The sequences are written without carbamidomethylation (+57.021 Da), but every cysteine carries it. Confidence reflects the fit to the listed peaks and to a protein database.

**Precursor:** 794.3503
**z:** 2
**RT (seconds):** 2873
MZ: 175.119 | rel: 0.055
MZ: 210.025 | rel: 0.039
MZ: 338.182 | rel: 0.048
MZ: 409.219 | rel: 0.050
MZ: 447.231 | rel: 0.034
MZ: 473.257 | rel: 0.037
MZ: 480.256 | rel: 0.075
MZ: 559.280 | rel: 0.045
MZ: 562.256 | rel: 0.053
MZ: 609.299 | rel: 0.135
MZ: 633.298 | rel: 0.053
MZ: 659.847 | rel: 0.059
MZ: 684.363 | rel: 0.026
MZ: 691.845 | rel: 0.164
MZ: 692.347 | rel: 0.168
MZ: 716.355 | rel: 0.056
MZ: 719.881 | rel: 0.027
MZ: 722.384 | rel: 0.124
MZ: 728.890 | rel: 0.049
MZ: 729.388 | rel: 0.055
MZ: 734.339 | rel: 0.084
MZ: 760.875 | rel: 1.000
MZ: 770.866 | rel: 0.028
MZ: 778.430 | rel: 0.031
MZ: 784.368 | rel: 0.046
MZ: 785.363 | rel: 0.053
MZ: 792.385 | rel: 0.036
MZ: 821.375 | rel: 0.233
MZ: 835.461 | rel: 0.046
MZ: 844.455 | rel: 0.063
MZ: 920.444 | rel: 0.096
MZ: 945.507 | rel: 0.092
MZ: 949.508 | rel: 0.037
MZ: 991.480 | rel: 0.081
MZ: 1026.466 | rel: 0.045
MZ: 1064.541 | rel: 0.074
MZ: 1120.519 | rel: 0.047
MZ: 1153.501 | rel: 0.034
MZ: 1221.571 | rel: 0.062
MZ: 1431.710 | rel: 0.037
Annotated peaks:
175.119,y1
338.182,y2
409.219,y3
480.256,y4
609.299,y5
722.384,y6
835.461,y7
949.508,y8
1064.541,y9
Assignment: SSSDM[Oxidation]DNLIEAAYR
Est. probability: 99%
Error: -1.4 ppm
Intensity explained: 18%
Organism: Synechocystis sp.
Stretches of unproven order: S1-M5

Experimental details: Source species: Synechocystis sp. PCC 6803 substr. GT-S. The digesting enzyme was trypsin. For these measurements the instrument was Q Exactive HF.